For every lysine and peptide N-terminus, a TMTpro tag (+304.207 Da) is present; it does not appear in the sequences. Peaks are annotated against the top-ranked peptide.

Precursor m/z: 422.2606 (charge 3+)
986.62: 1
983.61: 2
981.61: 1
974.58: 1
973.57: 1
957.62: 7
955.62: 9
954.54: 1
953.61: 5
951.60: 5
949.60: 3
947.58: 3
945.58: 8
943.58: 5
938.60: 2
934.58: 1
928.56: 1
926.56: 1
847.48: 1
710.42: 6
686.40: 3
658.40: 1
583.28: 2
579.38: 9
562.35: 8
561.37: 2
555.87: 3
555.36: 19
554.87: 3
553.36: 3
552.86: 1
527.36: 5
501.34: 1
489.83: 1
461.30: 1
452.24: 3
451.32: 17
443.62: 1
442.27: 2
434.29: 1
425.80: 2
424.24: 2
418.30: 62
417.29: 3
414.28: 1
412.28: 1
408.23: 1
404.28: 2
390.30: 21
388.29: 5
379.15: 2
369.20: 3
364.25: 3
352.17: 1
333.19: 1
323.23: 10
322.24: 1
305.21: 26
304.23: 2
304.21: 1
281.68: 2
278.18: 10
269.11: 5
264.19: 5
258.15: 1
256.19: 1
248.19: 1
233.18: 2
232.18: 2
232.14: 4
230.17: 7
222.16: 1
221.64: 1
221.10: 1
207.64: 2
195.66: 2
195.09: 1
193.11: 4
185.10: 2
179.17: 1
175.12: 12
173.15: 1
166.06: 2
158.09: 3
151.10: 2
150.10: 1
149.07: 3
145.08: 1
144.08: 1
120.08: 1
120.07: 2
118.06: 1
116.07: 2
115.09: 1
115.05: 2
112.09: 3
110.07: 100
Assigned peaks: nothing assigned
Proposed peptides: no peptide assigned
Observed mass: 1263.760 Da

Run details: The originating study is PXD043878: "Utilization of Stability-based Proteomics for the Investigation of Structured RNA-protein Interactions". The specimen is from Homo sapiens. Sample details: strain: LNCaP; material: nuclear lysate. Proteolytic enzyme: trypsin. Recorded with HCD fragmentation (instrument: Orbitrap Exploris 480).